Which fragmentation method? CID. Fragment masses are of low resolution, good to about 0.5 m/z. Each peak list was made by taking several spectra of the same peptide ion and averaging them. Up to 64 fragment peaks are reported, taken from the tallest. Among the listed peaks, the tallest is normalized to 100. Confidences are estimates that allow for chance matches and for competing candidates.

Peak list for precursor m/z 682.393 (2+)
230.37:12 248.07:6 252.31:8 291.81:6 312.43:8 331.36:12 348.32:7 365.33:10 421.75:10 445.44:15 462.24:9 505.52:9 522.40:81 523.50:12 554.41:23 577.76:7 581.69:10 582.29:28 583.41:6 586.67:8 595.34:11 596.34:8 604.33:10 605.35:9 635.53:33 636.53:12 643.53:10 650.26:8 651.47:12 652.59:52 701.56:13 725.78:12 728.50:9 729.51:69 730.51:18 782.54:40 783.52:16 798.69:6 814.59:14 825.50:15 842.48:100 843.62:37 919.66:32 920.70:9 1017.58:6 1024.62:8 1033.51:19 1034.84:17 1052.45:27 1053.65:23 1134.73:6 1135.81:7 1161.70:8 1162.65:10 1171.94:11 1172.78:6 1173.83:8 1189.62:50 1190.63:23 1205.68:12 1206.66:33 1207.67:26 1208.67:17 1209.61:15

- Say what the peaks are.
  y2 (312.43), y4 (522.40), y5 (635.53), y6 (782.54), y7 (919.66), y8 (1033.51), b1 (331.36), b2 (445.44), b3 (582.29), b4 (729.51), b5 (842.48), b8 (1189.62), b5-NH3 (825.50), a3 (554.41), a7 (1024.62), y4 iso1 (523.50), b3 iso1 (583.41), y5 iso1 (636.53), b4 iso1 (730.51), y6 iso1 (783.52), b5 iso1 (843.62), y7 iso1 (920.70), b8 iso1 (1190.63)

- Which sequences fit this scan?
  (+229.16)-TNHFLPIHR
Assignment confidence: almost certain
Next best: nothing close

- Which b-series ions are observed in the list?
  b1, b2, b3, b4, b5 and b8.

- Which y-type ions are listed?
  y2, y4, y5, y6, y7 and y8.